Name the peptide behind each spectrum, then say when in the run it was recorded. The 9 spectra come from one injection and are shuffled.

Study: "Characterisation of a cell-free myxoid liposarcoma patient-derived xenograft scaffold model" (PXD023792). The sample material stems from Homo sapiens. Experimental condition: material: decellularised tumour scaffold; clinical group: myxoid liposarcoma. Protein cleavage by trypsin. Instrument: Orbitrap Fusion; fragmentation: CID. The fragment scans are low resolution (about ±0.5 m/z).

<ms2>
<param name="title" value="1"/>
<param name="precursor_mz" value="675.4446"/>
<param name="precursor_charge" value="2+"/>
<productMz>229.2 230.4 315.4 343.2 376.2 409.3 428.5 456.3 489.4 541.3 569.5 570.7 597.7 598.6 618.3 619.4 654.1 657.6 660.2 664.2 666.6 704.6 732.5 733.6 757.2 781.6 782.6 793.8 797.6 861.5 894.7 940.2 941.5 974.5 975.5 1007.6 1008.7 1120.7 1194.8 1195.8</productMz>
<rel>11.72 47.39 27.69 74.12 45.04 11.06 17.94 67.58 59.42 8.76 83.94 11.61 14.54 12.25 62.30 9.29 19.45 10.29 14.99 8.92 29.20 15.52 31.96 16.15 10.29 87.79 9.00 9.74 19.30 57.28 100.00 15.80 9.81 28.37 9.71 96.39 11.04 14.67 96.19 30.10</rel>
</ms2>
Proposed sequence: (+229.16)-IILYELK(+229.16)
Estimated probability: 0.99
Alternative assignments: none
Labelled peaks: 894.7 y5; 1007.6 y6; 781.6 y4; 569.5 b3; 343.2 b1; 456.3 b2; 618.3 y3; 489.4 y2; 861.5 b5; 376.2 y1; 732.5 b4; 666.6 prec-H2O 2+; 974.5 b6; 428.5 a2; 733.6 b4 M+1; 1008.7 y6 M+1; 975.5 b6 M+1; 619.4 y3 M+1; 782.6 y4 M+1; 541.3 a3
Retention time: 79.8 min

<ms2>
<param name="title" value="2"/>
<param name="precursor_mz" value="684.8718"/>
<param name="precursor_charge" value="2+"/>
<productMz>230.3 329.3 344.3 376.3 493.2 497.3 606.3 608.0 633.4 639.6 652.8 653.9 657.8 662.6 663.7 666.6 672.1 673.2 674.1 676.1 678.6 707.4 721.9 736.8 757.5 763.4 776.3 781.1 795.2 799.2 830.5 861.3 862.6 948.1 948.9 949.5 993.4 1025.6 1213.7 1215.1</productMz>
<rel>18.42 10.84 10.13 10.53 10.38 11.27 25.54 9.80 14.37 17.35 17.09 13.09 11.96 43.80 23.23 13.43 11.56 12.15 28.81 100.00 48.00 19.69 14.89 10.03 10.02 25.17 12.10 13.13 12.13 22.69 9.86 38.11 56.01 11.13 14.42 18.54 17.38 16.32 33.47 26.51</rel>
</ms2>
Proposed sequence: (+229.16)-NC(+45.99)LTNTAK(+229.16)
Estimated probability: 0.99
Alternative assignments: none
Labelled peaks: 676.1 prec-H2O 2+; 662.6 y4; 606.3 b3; 763.4 y5; 663.7 y4 M+1; 707.4 b4; 993.4 b7; 1025.6 y7; 376.3 y1; 493.2 b2; 344.3 b1
Retention time: 48.5 min

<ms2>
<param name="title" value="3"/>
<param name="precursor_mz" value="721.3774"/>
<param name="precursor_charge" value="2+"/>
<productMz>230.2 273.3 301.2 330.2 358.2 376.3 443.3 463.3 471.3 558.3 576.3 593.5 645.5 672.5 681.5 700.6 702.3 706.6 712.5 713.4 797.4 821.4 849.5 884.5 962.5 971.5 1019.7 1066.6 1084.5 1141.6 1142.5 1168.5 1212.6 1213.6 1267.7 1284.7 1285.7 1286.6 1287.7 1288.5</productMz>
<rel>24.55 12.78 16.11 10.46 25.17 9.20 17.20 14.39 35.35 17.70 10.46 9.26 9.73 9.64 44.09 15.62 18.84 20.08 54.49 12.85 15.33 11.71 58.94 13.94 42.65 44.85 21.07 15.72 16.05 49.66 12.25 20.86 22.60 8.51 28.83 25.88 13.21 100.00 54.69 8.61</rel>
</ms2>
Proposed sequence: (+229.16)-AGLSSGFIGC(+45.99)VR
Estimated probability: 0.99
Alternative assignments: none
Labelled peaks: 849.5 b7; 712.5 prec-H2O 2+; 1141.6 y11; 971.5 y9; 962.5 b8; 471.3 b3; 1267.7 b11; 358.2 b2; 1019.7 b9; 1168.5 b10; 702.3 b6; 558.3 b4; 443.3 a3; 301.2 b1; 1084.5 y10; 797.4 y7; 884.5 y8; 273.3 a1; 1142.5 y11 M+1; 330.2 a2; 576.3 y5-NH3; 645.5 b5
Retention time: 69.4 min

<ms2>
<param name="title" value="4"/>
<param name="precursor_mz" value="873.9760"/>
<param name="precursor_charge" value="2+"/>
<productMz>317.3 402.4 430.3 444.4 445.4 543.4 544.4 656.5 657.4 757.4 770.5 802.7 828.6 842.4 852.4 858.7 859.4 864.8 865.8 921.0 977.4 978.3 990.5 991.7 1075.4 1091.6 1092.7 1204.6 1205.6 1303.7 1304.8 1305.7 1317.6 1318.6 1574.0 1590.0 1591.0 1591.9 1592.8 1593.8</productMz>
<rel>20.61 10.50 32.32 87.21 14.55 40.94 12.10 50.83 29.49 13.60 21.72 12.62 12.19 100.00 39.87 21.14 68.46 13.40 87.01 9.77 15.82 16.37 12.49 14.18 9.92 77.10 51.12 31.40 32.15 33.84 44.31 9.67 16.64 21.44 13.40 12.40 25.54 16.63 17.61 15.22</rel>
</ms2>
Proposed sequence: (+229.16)-SILLNC(+45.99)ATPDAVVR
Estimated probability: 0.99
Alternative assignments: none
Labelled peaks: 444.4 y4; 865.8 prec-NH3 2+; 1091.6 b8 or y10; 656.5 b4 or y6; 543.4 b3; 1303.7 b10; 430.3 b2; 1204.6 y11; 770.5 b5; 317.3 b1; 1317.6 y12; 977.4 y9; 445.4 y4 M+1; 757.4 y7; 864.8 prec-H2O 2+; 990.5 b7; 828.6 y8; 544.4 b3 M+1; 402.4 a2
Retention time: 77.8 min

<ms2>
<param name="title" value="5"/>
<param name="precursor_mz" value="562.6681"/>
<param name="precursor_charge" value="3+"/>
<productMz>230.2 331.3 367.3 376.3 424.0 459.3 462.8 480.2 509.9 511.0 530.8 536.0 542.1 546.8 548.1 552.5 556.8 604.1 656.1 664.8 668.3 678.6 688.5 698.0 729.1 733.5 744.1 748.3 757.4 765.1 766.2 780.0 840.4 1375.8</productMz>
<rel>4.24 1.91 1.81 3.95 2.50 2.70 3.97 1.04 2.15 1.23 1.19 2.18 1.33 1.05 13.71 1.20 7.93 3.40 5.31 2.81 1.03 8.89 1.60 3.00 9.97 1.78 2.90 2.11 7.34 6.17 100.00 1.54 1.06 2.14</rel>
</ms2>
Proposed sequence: (+229.16)-TC(+45.99)STTALK(+229.16)K(+229.16)
Estimated probability: 0.99
Alternative assignments: none
Labelled peaks: 678.6 y8 2+; 556.8 prec-H2O 3+; 656.1 b8 2+; 376.3 y1; 604.1 y7 2+; 459.3 y4 2+; 424.0 y3 2+; 509.9 y5 2+; 331.3 b1; 733.5 y2; 840.4 b6; 480.2 b2; 668.3 b4
Retention time: 48.1 min

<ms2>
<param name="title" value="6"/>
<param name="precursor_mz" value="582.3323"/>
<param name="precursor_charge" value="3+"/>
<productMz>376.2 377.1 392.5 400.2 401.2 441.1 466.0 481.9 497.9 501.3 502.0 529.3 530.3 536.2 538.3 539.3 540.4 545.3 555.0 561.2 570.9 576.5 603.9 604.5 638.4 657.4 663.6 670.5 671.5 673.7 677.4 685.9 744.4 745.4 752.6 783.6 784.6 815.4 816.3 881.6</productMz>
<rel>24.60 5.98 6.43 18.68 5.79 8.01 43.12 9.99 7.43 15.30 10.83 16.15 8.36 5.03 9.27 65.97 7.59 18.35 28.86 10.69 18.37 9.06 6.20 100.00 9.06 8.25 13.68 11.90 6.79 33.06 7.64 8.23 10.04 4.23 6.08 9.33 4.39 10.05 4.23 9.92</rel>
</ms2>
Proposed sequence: (+229.16)-ITLLLM(+15.99)ASQEPQR
Estimated probability: 0.99
Alternative assignments: none
Labelled peaks: 539.3 b3-H2O; 466.0 b6 2+; 673.7 b10 2+; 400.2 y3; 529.3 y4; 501.3 b7 2+; 670.5 b4; 815.4 y7; 744.4 y6; 481.9 y8 2+; 783.6 b5; 538.3 y9 2+; 576.5 prec-H2O 3+; 657.4 y5; 540.4 b3-H2O M+1; 671.5 b4 M+1; 401.2 y3 M+1; 784.6 b5 M+1; 816.3 y7 M+1; 745.4 y6 M+1
Retention time: 75.8 min

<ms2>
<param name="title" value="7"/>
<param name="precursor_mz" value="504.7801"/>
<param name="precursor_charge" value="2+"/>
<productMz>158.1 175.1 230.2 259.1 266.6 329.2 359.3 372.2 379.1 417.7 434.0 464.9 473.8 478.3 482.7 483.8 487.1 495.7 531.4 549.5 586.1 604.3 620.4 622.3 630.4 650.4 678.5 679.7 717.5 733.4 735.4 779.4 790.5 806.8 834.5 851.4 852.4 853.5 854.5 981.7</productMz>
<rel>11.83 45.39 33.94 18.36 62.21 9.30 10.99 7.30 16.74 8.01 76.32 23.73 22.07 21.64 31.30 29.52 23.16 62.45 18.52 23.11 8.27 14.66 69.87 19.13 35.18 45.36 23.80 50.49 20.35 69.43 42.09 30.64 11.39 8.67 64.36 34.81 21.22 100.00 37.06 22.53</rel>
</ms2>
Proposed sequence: (+229.16)-C(+45.99)VAALTR
Estimated probability: 0.99
Alternative assignments: none
Labelled peaks: 620.4 b4; 733.4 b5; 834.5 b6; 495.7 prec-H2O 2+; 175.1 y1; 630.4 y6; 478.3 b2; 531.4 y5; 259.1 y2-NH3; 379.1 b1; 158.1 y1-NH3; 372.2 y3-NH3
Retention time: 53.6 min

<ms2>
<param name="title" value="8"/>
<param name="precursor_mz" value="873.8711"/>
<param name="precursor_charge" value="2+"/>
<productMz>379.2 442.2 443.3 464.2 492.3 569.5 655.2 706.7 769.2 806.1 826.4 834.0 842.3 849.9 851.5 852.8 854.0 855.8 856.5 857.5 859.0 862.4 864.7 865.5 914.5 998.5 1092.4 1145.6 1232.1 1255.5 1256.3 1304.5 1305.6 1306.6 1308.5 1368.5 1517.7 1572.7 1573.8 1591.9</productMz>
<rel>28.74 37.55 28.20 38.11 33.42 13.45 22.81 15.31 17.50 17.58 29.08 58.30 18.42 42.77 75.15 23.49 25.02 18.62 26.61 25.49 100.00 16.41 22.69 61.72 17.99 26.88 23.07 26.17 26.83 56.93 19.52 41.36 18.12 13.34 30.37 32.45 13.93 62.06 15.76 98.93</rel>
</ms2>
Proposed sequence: (+229.16)-C(+45.99)IYNTAGFYC(+45.99)DR
Estimated probability: 0.99
Alternative assignments: none
Labelled peaks: 1572.7 b11; 1255.5 y10; 464.2 a2; 492.3 b2; 1368.5 y11; 1308.5 b9; 379.2 b1; 998.5 b7; 1145.6 b8; 1092.4 y9; 655.2 b3; 864.7 prec-H2O 2+; 1573.8 b11 M+1
Retention time: 74.1 min

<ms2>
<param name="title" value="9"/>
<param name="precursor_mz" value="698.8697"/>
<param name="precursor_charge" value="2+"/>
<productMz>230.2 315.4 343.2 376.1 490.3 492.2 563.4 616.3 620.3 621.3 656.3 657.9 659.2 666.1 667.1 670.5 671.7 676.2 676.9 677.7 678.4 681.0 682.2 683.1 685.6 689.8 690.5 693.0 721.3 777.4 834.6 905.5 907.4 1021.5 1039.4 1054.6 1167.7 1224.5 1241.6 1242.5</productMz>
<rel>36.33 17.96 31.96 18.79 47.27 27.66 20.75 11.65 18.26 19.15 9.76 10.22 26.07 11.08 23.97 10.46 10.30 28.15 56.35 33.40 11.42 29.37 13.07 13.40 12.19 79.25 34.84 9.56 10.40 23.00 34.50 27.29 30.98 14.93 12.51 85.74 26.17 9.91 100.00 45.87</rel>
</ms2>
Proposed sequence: (+229.16)-LC(+45.99)AGTGENK(+229.16)
Estimated probability: 0.99
Alternative assignments: none
Labelled peaks: 1054.6 y8; 689.8 prec-H2O 2+; 490.3 y2; 834.6 y6; 343.2 b1; 907.4 b7; 676.2 y4; 492.2 b2; 905.5 y7; 777.4 y5; 563.4 b3; 376.1 y1; 620.3 b4; 315.4 a1; 1021.5 b8; 721.3 b5
Retention time: 49.9 min